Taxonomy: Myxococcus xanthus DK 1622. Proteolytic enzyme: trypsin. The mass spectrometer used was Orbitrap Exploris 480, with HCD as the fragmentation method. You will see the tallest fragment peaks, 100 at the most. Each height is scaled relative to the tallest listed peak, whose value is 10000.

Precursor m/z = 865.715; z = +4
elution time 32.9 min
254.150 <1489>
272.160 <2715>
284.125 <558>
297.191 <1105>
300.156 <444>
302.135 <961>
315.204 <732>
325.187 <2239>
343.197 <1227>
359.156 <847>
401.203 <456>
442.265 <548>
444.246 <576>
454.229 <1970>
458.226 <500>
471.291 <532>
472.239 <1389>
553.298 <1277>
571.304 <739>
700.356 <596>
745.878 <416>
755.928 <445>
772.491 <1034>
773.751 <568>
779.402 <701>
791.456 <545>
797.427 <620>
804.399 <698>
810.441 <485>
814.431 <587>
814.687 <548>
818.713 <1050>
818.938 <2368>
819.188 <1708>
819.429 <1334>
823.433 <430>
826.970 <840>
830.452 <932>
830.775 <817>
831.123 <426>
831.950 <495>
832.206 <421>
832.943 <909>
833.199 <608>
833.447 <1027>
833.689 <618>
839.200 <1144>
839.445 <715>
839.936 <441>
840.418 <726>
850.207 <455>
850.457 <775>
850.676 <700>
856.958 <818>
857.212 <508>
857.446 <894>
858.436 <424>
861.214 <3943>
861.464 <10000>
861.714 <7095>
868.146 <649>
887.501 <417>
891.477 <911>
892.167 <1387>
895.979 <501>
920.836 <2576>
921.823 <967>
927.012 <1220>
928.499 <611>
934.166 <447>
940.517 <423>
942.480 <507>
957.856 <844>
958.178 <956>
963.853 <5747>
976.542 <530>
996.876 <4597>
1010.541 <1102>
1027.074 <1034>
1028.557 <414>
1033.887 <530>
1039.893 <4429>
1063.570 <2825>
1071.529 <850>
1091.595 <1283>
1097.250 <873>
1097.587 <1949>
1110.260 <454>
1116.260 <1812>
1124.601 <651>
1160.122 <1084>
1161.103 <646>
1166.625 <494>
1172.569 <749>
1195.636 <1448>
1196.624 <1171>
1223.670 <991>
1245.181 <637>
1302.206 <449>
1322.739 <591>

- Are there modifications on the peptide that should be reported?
  No, none to report.

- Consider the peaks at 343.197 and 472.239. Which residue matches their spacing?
  The observed gap, 129.042, agrees with the residue mass of glutamate (E), 129.043.

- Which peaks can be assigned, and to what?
  772.491 -> y8 | 755.928 -> y15++ | 791.456 -> y16++ | 826.970 -> y17++ | 891.477 -> y18++ | 927.012 -> y19++ | 976.542 -> y20++ | 1027.074 -> y21++ | 1091.595 -> y22++ | 1160.122 -> y23++ | 773.751 -> y23+++ | 1195.636 -> y24++ | 797.427 -> y24+++ | 1245.181 -> y25++ | 830.452 -> y25+++ | 868.146 -> y26+++ | 920.836 -> y28+++ | 963.853 -> y29+++ | 996.876 -> y30+++ | 1039.893 -> y31+++ | 1063.570 -> y32+++ | 1097.250 -> y33+++ | 1116.260 -> y34+++ | 272.160 -> b3 | 343.197 -> b4 | 472.239 -> b5 | 571.304 -> b6 | 700.356 -> b7 | 858.436 -> b9 | 839.936 -> b17++ | 254.150 -> b3-H2O | 325.187 -> b4-H2O | 454.229 -> b5-H2O | 553.298 -> b6-H2O | 840.418 -> b9-H2O | 745.878 -> b15-H2O++ | 315.204 -> a4 | 444.246 -> a5 | 861.214 -> parent-H2O++++ | 861.464 -> parent-NH3++++ | 284.125 -> internal TAE-H2O | 300.156 -> internal AEV | 302.135 -> internal TAE | 359.156 -> internal GTAE | 401.203 -> internal TAEV | 861.714 -> parent-NH3++++ isotope | 1097.587 -> y33+++ isotope

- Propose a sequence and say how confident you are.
  #1 LGTAEVESALVAHETVAEAAVVGRPDDLKGTALVA (firm)

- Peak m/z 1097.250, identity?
  Ion y33+++ is the peak at m/z 1097.250: the last 33 residues (TAEVESALVAHETVAEAAVVGRPDDLKGTALVA), charge 3+.

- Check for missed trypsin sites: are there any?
  The count is 1, after K29.

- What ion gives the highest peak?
  It is parent-NH3++++ at m/z 861.464: the whole peptide after loss of ammonia.

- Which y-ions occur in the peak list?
  y8, y15, y16, y17, y18, y19, y20, y21, y22, y23, y24, y25, y26, y28, y29, y30, y31, y32, y33 and y34.